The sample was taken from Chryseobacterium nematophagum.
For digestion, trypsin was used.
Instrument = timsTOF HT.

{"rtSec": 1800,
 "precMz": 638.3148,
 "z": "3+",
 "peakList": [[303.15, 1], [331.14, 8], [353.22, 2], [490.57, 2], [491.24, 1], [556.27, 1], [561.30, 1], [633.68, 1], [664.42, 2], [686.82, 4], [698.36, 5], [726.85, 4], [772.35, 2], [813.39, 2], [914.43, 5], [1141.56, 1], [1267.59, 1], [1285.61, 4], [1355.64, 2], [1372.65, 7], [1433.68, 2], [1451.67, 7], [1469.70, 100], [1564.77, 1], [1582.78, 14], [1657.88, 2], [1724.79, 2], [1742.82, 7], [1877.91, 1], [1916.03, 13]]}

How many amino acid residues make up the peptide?
Number of residues: 17.

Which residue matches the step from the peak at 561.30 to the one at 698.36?
Here the gap is 137.06, a match for histidine (H) with its residue mass of 137.06.

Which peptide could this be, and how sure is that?
#1 GLC(+57.02)LPSGSNLTDHEKER: confident

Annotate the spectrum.
561.30,y4
698.36,y5
813.39,y6
914.43,y7
1141.56,y9
1285.61,y11
1372.65,y12
686.82,y12++
1469.70,y13
1582.78,y14
1742.82,y15
331.14,b3
1267.59,y11-H2O
1451.67,y13-H2O
1564.77,y14-H2O
1724.79,y15-H2O
303.15,a3
556.27,int. PSGSNL

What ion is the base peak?
Peak at m/z 1469.70, assigned y13: the last 13 residues (PSGSNLTDHEKER), charge 1+.